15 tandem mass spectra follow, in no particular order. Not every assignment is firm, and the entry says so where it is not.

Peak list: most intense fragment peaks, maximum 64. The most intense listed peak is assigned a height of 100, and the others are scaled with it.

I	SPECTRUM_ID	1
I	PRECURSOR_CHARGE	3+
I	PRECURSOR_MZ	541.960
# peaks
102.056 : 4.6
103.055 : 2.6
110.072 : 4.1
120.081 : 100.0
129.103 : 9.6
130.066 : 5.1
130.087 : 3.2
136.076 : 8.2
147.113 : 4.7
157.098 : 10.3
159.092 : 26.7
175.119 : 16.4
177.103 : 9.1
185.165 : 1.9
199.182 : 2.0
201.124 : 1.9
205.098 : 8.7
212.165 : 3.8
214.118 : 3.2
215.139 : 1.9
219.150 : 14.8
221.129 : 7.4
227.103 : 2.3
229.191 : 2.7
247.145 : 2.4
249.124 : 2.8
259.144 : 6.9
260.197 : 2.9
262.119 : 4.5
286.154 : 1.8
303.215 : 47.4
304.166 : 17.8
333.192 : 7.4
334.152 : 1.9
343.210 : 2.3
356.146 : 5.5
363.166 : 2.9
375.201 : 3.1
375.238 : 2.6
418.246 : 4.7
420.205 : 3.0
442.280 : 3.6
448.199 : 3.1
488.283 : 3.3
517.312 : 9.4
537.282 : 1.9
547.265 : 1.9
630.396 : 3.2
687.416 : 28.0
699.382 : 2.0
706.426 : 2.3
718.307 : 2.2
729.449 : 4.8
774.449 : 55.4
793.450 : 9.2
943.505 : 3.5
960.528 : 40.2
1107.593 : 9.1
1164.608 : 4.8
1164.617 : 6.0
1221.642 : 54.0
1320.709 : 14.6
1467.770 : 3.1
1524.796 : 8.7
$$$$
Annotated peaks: 175.119 y1, 303.215 y2, 418.246 y3, 517.312 y4, 630.396 y5, 687.416 y6, 774.449 y7, 960.528 y8, 1107.593 y9, 1164.617 y10, 1221.642 y11, 1320.709 y12, 1467.770 y13, 1524.796 y14, 157.098 b2, 304.166 b3, 943.505 y8-NH3, 286.154 b3-H2O, 129.103 a2, 177.103 int GF-CO, 205.098 int GF, 214.118 int VGG, 219.150 int FV-CO, 247.145 int FV, 262.119 int GGF, 448.199 int GGFW, 120.081 imm(F), 159.092 imm(W)
Peptide: VGFVGGFWSGIVDKR
Chance of being right: 0.99
Explained intensity: 79%
Cleavages seen: 14 of 14
Measured neutral mass: 1622.858 Da

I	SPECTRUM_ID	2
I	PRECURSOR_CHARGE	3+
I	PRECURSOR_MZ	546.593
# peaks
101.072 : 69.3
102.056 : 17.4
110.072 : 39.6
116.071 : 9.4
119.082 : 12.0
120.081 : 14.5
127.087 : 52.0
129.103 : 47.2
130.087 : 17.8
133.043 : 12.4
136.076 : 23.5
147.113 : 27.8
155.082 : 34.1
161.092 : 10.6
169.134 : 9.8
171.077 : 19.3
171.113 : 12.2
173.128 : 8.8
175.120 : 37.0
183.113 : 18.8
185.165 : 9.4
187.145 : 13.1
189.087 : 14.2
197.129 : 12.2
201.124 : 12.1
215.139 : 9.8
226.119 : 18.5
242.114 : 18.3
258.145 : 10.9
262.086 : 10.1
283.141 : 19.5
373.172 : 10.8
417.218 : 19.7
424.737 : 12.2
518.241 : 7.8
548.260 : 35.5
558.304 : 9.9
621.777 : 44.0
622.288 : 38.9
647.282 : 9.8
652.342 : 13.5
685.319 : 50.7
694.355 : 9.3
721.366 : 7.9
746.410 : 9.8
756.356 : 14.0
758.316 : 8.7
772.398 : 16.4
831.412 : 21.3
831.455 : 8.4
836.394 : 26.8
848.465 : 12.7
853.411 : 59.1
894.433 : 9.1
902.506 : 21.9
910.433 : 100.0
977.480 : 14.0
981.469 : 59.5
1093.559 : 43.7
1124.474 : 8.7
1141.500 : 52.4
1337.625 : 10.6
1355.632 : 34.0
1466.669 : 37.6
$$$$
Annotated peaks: 175.120 y1, 417.218 y3, 548.260 y4, 685.319 y5, 756.356 y6, 853.411 y7, 910.433 y8, 981.469 y9, 1141.500 y10, 621.777 y11^2, 1355.632 y12, 155.082 b2, 283.141 b3, 1124.474 y10-NH3, 1337.625 y12-H2O, 1466.669 y13-NH3, 127.087 a2, 187.145 int LT-CO, 197.129 int LT-H2O, 215.139 int LT, 226.119 int PQ, 262.086 int TC[+57.0215], 101.072 imm(Q), 110.072 imm(H), 133.043 imm(C(cam))
Peptide: GPQLTC[+57.0215]AGPAHMQNR
Chance of being right: 0.99
Explained intensity: 58%
Cleavages seen: 12 of 14
Measured neutral mass: 1636.757 Da

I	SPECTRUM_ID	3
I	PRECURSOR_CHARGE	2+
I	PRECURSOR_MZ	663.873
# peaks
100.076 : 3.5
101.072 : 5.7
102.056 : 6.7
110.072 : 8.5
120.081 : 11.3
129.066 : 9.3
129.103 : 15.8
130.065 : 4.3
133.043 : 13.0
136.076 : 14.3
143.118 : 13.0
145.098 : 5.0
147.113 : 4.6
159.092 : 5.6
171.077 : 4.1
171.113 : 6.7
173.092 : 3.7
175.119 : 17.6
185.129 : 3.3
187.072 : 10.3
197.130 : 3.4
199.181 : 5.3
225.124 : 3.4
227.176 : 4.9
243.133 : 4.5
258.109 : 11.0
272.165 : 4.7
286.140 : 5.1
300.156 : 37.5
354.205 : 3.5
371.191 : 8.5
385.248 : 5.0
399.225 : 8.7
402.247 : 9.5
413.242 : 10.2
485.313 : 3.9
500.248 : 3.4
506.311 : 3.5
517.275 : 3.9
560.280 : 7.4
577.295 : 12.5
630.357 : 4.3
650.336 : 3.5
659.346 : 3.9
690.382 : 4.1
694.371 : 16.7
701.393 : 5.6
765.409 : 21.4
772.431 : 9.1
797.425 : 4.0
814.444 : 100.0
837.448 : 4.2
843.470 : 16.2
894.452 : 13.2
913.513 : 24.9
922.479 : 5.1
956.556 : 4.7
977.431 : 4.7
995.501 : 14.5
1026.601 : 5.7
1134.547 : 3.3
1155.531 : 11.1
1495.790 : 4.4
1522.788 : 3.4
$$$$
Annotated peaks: 147.113 y1, 517.275 y4, 630.357 y5, 701.393 y6, 772.431 y7, 843.470 y8, 956.556 y9, 129.066 b2, 258.109 b3, 371.191 b4, 129.103 y1-H2O, 500.248 y4-NH3, 101.072 a2, 102.056 imm(E)
Peptide: GAELLAAALQQNK
Chance of being right: 0.90
Explained intensity: 18%
Cleavages seen: 9 of 12
Measured neutral mass: 1325.731 Da

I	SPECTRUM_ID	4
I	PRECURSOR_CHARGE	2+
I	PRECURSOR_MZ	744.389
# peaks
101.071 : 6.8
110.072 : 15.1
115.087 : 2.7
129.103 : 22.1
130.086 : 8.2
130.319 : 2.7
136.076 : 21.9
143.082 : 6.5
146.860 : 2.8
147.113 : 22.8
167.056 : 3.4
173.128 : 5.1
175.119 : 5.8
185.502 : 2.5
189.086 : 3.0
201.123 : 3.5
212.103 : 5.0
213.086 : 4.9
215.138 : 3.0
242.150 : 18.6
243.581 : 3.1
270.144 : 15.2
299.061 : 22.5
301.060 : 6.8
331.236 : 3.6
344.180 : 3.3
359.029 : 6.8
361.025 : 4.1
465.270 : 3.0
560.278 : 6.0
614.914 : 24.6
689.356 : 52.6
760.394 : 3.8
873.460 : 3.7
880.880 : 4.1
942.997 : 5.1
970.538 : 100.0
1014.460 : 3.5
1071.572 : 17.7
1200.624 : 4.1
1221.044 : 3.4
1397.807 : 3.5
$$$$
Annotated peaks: 175.119 y1, 689.356 y7, 760.394 y8, 970.538 y10, 1071.572 y11, 1200.624 y12, 270.144 b3-H2O, 173.128 int SL-CO, 189.086 int TS, 201.123 int SL, 344.180 int LET
Peptide: SSLETPLAPSATSAR
Chance of being right: 0.90
Explained intensity: 46%
Cleavages seen: 6 of 14
Measured neutral mass: 1486.763 Da

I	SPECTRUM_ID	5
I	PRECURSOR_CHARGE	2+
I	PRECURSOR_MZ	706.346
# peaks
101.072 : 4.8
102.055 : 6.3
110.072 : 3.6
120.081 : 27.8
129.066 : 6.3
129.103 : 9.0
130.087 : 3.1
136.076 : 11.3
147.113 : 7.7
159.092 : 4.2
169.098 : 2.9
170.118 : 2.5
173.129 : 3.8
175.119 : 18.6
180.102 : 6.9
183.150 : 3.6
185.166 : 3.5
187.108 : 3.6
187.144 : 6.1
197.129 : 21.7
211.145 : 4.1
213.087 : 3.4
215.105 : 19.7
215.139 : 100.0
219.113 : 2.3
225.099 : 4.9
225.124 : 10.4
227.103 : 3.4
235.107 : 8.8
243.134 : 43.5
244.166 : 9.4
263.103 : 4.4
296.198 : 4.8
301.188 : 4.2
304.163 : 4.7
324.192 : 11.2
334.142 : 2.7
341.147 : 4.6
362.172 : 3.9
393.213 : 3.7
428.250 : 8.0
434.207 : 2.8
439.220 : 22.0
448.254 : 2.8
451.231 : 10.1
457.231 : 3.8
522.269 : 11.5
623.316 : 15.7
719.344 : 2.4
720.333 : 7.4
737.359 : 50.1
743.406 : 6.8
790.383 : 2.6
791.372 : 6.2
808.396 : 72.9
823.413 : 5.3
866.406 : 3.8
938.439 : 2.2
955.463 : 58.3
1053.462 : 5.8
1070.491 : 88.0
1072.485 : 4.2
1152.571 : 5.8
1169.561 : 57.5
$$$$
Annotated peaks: 175.119 y1, 304.163 y2, 451.231 y3, 522.269 y4, 623.316 y5, 737.359 y6, 808.396 y7, 955.463 y8, 1070.491 y9, 1169.561 y10, 243.134 b2, 457.231 b4, 434.207 y3-NH3, 719.344 y6-H2O, 720.333 y6-NH3, 790.383 y7-H2O, 791.372 y7-NH3, 938.439 y8-NH3, 1053.462 y9-NH3, 225.124 b2-H2O, 324.192 b3-H2O, 439.220 b4-H2O, 102.055 a1, 215.139 a2, 187.108 int VD-CO, 215.105 int VD, 219.113 int FA, 235.107 int DF-CO, 263.103 int DF, 334.142 int DFA, 362.172 int VDF, 120.081 imm(F)
Peptide: EIVDFANTAFER
Chance of being right: 0.99
Explained intensity: 79%
Cleavages seen: 10 of 11
Measured neutral mass: 1410.677 Da

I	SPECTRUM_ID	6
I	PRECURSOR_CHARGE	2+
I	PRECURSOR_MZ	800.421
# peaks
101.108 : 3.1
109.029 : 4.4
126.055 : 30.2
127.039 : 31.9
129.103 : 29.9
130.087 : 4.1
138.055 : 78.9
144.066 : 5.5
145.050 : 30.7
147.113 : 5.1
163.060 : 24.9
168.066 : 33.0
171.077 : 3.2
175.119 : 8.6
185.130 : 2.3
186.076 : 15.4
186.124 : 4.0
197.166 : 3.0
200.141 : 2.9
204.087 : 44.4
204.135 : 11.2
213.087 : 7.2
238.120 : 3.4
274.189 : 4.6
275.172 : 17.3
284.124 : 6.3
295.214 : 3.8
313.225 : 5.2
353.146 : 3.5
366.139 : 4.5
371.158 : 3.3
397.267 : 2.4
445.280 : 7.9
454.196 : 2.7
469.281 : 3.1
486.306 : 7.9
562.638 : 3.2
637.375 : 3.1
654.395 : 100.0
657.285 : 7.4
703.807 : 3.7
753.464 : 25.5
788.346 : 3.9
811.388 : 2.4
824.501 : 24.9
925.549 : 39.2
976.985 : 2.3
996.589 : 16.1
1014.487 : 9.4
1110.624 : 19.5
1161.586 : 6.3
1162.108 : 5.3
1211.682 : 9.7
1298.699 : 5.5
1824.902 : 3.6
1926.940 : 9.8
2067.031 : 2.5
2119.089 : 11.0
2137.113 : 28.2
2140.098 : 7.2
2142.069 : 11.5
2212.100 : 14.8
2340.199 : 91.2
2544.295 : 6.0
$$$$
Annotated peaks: 175.119 y1, 486.306 y4, 654.395 y6, 753.464 y7, 824.501 y8, 925.549 y9, 996.589 y10, 1110.624 y11, 1211.682 y12, 1298.699 y13, 469.281 y4-NH3, 213.087 b2-H2O, 284.124 b3-H2O, 371.158 b4-H2O, 657.285 b7-H2O
Peptide: ETASTNATAVPAPITR
Chance of being right: 0.99
Explained intensity: 30%
Cleavages seen: 10 of 15
Measured neutral mass: 1598.827 Da

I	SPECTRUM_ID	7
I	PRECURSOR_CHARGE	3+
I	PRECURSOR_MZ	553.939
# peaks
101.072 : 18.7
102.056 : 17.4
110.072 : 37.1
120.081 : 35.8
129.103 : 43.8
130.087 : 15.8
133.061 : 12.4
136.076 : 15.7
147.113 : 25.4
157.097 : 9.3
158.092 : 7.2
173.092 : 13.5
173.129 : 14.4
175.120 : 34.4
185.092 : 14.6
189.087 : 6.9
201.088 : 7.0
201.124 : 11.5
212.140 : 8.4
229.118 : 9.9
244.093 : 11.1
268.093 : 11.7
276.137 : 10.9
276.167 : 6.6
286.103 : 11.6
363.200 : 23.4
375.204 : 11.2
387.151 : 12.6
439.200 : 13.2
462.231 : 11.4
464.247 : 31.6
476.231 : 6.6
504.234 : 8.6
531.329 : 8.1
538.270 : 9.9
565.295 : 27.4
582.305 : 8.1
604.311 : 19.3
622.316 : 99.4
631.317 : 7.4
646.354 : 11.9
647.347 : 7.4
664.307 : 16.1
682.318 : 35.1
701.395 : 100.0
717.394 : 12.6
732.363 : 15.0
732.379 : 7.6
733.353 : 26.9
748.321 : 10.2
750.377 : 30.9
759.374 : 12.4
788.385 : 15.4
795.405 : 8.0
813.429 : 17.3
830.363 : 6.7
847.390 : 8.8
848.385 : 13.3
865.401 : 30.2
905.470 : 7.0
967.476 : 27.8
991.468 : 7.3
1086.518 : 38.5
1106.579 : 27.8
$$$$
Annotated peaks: 175.120 y1, 276.167 y2, 363.200 y3, 464.247 y4, 565.295 y5, 622.316 y6, 750.377 y7, 865.401 y8, 462.231 y13^3, 276.137 b2, 439.200 b3, 538.270 b4, 682.318 b6, 795.405 b7, 158.092 y1-NH3, 604.311 y6-H2O, 732.363 y7-H2O, 733.353 y7-NH3, 847.390 y8-H2O, 848.385 y8-NH3, 212.140 b2-CH4SO, 375.204 b3-CH4SO, 664.307 b6-H2O, 129.103 int VG-CO, 157.097 int VG, 173.129 int SI-CO, 189.087 int TS, 201.124 int SI, 229.118 int ID, 244.093 int DQ, 101.072 imm(Q), 136.076 imm(Y)
Peptide: M[+15.9949]KYVGSIDQGTTSTR
Chance of being right: 0.99
Explained intensity: 53%
Cleavages seen: 12 of 14
Measured neutral mass: 1658.795 Da

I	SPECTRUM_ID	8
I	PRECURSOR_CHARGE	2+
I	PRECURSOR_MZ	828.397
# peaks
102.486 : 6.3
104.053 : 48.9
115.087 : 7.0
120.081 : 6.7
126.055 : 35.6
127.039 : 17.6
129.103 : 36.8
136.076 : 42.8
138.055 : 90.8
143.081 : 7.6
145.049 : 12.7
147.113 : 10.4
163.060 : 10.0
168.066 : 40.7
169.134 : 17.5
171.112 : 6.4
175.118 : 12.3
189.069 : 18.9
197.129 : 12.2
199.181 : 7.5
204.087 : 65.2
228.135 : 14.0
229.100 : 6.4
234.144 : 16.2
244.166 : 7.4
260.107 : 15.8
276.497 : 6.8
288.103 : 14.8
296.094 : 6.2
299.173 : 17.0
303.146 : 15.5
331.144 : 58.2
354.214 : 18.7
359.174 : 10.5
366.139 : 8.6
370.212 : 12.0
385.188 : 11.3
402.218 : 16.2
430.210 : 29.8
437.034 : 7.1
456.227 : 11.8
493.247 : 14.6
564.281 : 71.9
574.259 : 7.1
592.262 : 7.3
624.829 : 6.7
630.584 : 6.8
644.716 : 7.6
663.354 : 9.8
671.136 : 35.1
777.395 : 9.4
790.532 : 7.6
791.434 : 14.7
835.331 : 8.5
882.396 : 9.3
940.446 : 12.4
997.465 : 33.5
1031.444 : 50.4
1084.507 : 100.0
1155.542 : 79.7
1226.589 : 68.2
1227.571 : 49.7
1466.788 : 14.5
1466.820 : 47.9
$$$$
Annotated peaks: 147.113 y1, 234.144 y2, 493.247 y4, 564.281 y5, 663.354 y6, 777.395 y7, 940.446 y8, 997.465 y9, 1084.507 y10, 1155.542 y11, 1226.589 y12, 143.081 b2, 331.144 b4, 430.210 b5, 129.103 y1-H2O, 115.087 a2, 303.146 a4, 402.218 a5, 171.112 int VA, 189.069 int MG, 228.135 int GVA, 260.107 int C[+57.0215]V, 299.173 int GVAA, 359.174 int AMGV, 104.053 imm(M), 136.076 imm(Y)
Peptide: AAMGVAASGYNVAC[+57.0215]VSK
Chance of being right: 0.99
Explained intensity: 52%
Cleavages seen: 13 of 16
Measured neutral mass: 1654.779 Da

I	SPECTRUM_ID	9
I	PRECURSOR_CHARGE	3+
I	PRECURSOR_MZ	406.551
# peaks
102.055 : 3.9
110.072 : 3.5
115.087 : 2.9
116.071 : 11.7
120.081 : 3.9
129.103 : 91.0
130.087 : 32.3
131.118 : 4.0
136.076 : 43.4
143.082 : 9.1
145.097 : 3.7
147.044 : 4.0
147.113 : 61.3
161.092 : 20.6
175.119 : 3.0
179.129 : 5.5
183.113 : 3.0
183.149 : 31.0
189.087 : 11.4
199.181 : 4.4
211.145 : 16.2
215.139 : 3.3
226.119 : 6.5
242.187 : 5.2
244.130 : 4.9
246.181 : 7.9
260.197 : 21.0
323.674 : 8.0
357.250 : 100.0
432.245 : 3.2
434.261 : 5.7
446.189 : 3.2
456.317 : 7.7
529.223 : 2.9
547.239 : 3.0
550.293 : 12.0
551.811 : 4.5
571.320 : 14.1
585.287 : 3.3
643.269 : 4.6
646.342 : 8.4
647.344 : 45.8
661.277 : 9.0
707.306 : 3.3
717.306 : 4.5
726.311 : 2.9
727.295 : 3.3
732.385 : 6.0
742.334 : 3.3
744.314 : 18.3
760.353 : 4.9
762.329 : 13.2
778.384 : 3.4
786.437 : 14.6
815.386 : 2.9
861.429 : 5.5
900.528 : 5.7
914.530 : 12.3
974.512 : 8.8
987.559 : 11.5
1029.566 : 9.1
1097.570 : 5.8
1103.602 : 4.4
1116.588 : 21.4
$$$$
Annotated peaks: 175.119 y1, 647.344 y5, 861.429 y7, 1116.588 y10, 550.293 y10-NH3^2, 145.097 a2, 102.055 imm(E)
Peptide: TALADVLTEER
Chance of being right: 0.45
Other contenders: TAALDVLTEER, probability 0.05; anything else, probability 0.50
These differ by one swap of neighbours.
Measured neutral mass: 1216.631 Da

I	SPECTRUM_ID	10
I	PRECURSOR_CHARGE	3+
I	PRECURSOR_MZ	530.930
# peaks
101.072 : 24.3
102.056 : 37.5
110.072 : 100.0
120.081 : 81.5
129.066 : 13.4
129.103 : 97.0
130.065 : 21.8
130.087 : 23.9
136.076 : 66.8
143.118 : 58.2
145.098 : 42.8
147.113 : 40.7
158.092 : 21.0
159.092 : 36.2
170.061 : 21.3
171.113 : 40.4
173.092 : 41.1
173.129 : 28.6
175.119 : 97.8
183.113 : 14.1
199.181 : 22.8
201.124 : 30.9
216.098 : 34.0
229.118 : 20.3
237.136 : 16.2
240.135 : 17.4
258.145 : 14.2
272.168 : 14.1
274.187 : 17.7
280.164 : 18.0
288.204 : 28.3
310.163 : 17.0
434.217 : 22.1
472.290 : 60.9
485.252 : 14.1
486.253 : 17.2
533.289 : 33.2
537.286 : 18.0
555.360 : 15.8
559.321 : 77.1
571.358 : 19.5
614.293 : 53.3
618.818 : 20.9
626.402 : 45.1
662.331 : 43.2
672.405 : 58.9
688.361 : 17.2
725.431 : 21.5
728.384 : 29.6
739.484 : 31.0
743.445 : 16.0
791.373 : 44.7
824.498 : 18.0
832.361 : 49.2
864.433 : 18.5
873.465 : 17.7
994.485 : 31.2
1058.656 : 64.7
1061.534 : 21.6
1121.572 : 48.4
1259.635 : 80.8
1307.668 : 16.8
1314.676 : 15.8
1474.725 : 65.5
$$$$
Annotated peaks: 175.119 y1, 434.217 y3, 533.289 y4, 662.331 y5, 791.373 y6, 258.145 b2, 158.092 y1-NH3, 240.135 b2-H2O, 102.056 a1, 101.072 imm(Q)
Peptide: EKTAQELEEVQMR
Chance of being right: 0.90
Explained intensity: 16%
Cleavages seen: 6 of 12
Measured neutral mass: 1589.768 Da

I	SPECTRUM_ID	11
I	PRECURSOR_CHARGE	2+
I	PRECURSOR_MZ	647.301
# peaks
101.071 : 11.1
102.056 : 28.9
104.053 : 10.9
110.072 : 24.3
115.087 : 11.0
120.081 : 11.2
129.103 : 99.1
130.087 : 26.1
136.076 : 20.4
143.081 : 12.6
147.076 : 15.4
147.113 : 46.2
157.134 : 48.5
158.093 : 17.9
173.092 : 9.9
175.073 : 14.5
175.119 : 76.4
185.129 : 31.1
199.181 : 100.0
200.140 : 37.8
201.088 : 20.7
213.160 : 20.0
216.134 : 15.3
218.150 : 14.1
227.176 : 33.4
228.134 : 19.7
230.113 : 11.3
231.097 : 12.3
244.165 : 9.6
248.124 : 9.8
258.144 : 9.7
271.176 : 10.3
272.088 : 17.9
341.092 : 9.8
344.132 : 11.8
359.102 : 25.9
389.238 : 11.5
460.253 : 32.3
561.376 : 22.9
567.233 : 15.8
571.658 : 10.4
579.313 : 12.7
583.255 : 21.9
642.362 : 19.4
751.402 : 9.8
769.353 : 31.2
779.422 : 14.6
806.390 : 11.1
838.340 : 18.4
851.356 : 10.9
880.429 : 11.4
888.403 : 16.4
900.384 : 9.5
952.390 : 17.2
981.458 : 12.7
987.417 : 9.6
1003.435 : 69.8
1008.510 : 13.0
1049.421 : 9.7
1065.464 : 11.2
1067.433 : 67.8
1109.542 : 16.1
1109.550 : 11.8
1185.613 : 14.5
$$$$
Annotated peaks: 175.119 y1, 460.253 y4, 851.356 y7, 1067.433 y9, 227.176 b2, 158.093 y1-NH3, 888.403 y8-CH4SO, 1003.435 y9-CH4SO, 1049.421 y9-H2O, 199.181 a2, 102.056 imm(E), 104.053 imm(M)
Peptide: IIDTEM[+15.9949]DGVER
Chance of being right: 0.99
Explained intensity: 33%
Cleavages seen: 4 of 10
Measured neutral mass: 1292.587 Da

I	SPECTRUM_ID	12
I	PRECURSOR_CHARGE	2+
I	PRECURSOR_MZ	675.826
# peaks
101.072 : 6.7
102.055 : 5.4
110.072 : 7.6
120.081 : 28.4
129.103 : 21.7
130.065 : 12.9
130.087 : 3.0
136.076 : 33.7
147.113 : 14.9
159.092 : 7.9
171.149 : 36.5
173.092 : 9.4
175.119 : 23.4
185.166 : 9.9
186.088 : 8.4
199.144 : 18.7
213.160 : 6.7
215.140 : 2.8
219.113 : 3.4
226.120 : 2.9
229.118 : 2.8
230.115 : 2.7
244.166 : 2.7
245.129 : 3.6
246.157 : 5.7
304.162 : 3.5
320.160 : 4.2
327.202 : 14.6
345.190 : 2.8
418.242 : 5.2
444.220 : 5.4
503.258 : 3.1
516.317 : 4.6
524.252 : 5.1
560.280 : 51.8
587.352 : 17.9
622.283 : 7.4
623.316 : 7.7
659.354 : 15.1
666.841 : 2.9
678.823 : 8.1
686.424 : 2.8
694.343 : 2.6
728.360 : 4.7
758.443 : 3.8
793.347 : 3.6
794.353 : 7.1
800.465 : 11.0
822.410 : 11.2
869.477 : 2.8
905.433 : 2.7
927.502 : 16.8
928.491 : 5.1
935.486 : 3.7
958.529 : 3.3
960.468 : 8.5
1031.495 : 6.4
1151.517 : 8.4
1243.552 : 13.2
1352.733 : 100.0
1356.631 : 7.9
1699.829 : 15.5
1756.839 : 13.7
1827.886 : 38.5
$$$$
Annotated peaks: 147.113 y1, 1031.495 y11, 173.092 b2, 320.160 b3, 960.468 b11, 129.103 y1-H2O, 130.087 y1-NH3, 102.055 imm(E), 120.081 imm(F)
Peptide: TAFAGEAAAAVEDK
Chance of being right: 0.90
Explained intensity: 14%
Cleavages seen: 4 of 13
Measured neutral mass: 1349.637 Da

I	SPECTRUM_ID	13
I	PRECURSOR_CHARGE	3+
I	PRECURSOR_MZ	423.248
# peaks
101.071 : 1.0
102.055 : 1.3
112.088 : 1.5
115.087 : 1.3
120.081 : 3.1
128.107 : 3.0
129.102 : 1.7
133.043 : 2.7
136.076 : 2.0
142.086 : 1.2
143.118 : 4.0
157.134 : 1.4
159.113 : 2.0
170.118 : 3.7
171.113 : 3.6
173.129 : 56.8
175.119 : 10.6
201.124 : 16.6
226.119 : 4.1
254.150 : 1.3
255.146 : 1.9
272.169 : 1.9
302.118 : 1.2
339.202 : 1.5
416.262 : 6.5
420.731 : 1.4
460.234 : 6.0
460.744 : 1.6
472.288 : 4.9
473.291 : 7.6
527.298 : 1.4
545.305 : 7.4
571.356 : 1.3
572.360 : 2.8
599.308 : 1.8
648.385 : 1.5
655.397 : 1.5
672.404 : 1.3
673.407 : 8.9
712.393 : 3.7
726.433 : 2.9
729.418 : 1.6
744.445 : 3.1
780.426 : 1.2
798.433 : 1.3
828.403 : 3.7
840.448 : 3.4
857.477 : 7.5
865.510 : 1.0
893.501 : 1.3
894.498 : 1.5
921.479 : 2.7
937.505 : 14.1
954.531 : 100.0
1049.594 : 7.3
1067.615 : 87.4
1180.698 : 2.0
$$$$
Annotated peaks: 175.119 y1, 460.234 y4, 729.418 y6, 857.477 y7, 954.531 y8, 1067.615 y9, 1180.698 y10, 201.124 b2, 599.308 y5-NH3, 712.393 y6-NH3, 840.448 y7-NH3, 420.731 y7-NH3^2, 937.505 y8-NH3, 173.129 a2, 226.119 int PQ, 339.202 int LPQ, 101.071 imm(Q), 112.088 imm(R-NH3)
Peptide: SILPQLRPGMR
Chance of being right: 0.99
Explained intensity: 74%
Cleavages seen: 7 of 10
Measured neutral mass: 1266.722 Da

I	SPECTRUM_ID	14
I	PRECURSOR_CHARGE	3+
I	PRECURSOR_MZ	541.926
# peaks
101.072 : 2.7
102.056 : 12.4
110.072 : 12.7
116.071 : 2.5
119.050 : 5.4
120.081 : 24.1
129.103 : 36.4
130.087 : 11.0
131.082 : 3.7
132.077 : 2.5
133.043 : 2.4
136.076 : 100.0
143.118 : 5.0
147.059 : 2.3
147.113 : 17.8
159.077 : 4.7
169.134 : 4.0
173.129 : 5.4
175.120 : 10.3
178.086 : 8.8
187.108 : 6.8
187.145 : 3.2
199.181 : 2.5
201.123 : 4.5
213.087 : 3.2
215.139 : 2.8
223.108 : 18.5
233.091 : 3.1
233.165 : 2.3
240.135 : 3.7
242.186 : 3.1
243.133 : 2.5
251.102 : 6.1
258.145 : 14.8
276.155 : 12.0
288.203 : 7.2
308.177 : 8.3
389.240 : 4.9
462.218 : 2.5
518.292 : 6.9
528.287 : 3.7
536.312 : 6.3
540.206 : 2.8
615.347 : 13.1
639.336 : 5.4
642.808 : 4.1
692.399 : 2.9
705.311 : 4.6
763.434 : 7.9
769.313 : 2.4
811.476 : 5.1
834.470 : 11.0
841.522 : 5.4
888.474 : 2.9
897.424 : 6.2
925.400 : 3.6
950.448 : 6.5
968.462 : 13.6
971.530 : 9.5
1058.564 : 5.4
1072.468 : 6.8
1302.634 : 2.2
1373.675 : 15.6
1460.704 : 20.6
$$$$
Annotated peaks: 147.113 y1, 276.155 y2, 389.240 y3, 536.312 y4, 692.399 y6, 763.434 y7, 834.470 y8, 971.530 y9, 1058.564 y10, 1302.634 y12, 1373.675 y13, 1460.704 y14, 251.102 b2, 129.103 y1-H2O, 130.087 y1-NH3, 258.145 y2-H2O, 518.292 y4-H2O, 642.808 y12-H2O^2, 233.091 b2-H2O, 223.108 a2, 131.082 int SA-CO, 159.077 int SA, 215.139 int LE-CO, 243.133 int LE, 102.056 imm(E), 110.072 imm(H), 120.081 imm(F), 136.076 imm(Y)
Peptide: YSAEDSHAAGVFLEK
Chance of being right: 0.99
Explained intensity: 68%
Cleavages seen: 12 of 14
Measured neutral mass: 1622.756 Da

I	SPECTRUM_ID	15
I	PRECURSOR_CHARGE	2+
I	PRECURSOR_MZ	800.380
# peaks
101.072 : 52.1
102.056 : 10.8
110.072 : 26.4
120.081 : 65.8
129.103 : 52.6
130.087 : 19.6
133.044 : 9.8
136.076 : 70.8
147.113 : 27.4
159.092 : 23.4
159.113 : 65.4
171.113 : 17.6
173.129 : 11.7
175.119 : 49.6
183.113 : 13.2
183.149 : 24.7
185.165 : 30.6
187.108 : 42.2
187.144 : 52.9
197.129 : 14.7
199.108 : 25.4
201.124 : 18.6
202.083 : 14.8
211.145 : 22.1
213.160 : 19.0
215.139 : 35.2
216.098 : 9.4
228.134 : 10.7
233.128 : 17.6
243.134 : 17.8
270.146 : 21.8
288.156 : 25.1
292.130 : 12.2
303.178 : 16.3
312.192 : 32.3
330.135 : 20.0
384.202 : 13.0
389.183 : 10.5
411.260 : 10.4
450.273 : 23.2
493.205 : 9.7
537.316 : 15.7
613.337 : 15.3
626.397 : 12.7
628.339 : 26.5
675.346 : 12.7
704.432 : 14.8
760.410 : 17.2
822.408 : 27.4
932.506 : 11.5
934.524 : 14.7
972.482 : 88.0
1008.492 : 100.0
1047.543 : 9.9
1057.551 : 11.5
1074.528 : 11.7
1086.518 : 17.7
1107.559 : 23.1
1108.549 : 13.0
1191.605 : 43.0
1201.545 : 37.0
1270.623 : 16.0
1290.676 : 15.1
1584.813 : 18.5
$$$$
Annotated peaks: 175.119 y1, 675.346 y6, 822.408 y7, 1008.492 y8, 1107.559 y9, 1270.623 y10, 202.083 b2, 493.205 b4, 101.072 imm(Q), 120.081 imm(F), 136.076 imm(Y), 159.092 imm(W)
Peptide: NSQYVWFNLASDR
Chance of being right: 0.99
Explained intensity: 28%
Cleavages seen: 7 of 12
Measured neutral mass: 1598.745 Da

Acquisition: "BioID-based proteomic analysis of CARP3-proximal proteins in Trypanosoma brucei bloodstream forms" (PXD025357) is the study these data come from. This sample is of Trypanosoma brucei origin. The enzyme used for digestion was trypsin. Data were collected on Q Exactive. Fragment peaks have been charge-reduced to 1+ wherever their charge could be determined.